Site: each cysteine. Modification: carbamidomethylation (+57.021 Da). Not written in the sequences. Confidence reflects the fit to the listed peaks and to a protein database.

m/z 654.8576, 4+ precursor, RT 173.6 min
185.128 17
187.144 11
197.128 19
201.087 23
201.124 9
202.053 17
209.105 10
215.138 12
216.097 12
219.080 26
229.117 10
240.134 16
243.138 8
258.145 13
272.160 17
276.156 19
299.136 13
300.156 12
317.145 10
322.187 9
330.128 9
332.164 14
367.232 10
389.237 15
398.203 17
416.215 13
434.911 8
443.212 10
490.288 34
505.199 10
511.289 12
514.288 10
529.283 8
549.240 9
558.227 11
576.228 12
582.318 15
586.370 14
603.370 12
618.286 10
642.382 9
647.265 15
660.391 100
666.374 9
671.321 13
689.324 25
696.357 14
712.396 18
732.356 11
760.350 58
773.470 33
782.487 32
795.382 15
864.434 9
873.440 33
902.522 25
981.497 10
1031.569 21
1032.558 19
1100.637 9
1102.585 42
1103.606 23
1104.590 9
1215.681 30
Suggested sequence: AM[+15.9949]LEDIAILTGGTVIAEEIGLTLEK 99%
Mods: oxidation on M2; Mass error: +1.3 ppm; Share of listed intensity explained: 67%; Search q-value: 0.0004; Protein match: Chaperonin GroEL (groEL, Q1LQS4); Organism: Cupriavidus metallidurans; Neutral mass: 2615.401 Da; Order not fixed by the main ion series: A1-M2, E4-D5, L9-V14, E24-K25
Assigned peaks:
185.13 int. IA
187.14 int. LT-28
197.13 int. LT-18
201.09 int. AE
201.12 int. TV
215.14 int. LT
216.10 int. TGG
219.08 b2
229.12 int. DI
258.15 y2-18
272.16 int. LTG
276.16 y2
300.16 int. DIA
317.15 int. TGGT
322.19 y6-17(2+)
330.13 int. AEE
332.16 b3
389.24 y3
443.21 int. IAEE
490.29 y4
505.20 int. M[+15.9949]LED
558.23 b5-18
576.23 b5
603.37 y5
642.38 y6-18
660.39 y6
689.32 b6
696.36 b7-64
732.36 a7
760.35 b7
773.47 y7
873.44 b8
902.52 y8
1031.57 y9
1102.59 y10
1215.68 y11

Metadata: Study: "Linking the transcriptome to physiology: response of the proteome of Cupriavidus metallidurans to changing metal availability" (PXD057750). The biological material was derived from Cupriavidus metallidurans CH34. Cupriavidus metallidurans CH34 and its plasmid-free derivative AE104 were challenged with a toxic metal mix or starved of metals with EDTA and compared with untreated controls. Label-free bottom-up proteomics measured the proteome changes after 3 hours (1.5 cell duplications), in soluble and membrane fractions. Cleaved with trypsin. MS/MS on Orbitrap Exploris 480, fragmentation by HCD.